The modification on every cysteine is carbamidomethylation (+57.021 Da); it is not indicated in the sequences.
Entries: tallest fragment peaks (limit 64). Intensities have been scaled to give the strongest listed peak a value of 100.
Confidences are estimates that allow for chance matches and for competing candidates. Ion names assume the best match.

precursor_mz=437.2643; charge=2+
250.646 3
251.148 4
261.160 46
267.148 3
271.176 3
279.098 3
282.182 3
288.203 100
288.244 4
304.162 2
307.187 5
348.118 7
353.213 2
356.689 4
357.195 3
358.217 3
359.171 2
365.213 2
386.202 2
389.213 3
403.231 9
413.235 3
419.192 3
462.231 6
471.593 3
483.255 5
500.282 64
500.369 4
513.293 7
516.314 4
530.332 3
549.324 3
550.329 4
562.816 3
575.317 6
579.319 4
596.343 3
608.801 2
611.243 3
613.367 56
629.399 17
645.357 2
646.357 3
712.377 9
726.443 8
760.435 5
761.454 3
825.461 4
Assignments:
288.203 y2
403.231 y3
500.282 y4
250.646 y4^2
613.367 y5
307.187 y5^2
726.443 y6
261.160 b2
271.176 y2-17
386.202 y3-17
483.255 y4-17
596.343 y5-17
Possible identities:
- FIIPDIR (0.99)
Matched intensity: 68%
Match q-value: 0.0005
Residues the ladder does not order: I6-R7
Another precursor seems to contribute: LMLLLDR (2+, m/z 437.26): b3 358.217, y4 516.314, y5 629.399, y6 760.435

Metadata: In terms of species, the sample is from Myxococcus xanthus. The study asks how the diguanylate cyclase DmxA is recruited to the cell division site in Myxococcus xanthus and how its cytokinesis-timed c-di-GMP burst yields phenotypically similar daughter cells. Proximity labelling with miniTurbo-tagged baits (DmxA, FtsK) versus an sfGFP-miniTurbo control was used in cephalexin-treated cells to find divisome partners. Experimental condition: material: cells; treatment: biotin 100 µM and cephalexin 35 µg/ml; time: 4 h; medium: 1% CTT liquid medium; extract: streptavidin enrichment of biotinylated proteins, on-bead tryptic digest. Proteins were subjected to digestion with trypsin. Spectra were acquired by HCD fragmentation; the instrument was Orbitrap Exploris 480.